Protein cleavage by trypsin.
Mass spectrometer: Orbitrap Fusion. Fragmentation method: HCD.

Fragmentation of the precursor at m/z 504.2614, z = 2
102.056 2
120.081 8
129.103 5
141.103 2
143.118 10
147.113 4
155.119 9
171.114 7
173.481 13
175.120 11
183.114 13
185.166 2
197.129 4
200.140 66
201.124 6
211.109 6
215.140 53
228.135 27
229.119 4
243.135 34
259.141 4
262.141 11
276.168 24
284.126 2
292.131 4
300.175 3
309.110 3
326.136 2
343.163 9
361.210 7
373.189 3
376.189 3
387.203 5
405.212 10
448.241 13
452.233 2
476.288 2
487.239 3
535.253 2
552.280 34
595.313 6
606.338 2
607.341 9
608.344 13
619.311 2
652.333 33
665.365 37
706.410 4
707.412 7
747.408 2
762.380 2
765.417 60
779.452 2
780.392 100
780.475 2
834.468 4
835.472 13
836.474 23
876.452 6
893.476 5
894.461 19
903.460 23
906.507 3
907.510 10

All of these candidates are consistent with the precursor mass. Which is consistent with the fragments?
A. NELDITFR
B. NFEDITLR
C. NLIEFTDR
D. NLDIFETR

D fits best.

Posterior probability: 99%
Explained peaks: 102.056: immonium E | 120.081: immonium F | 175.120: y1 | 200.140: a2 | 201.124: int LD-CO | 211.109: b2-NH3 | 228.135: b2 | 229.119: int LD | 259.141: y2-NH3 | 276.168: y2 | 326.136: b3-NH3 | 343.163: b3 | 376.189: int DIF | 387.203: y3-H2O | 405.212: y3 | 535.253: y4-NH3 | 552.280: y4 | 665.365: y5 | 762.380: y6-H2O | 780.392: y6 | 876.452: y7-NH3 | 893.476: y7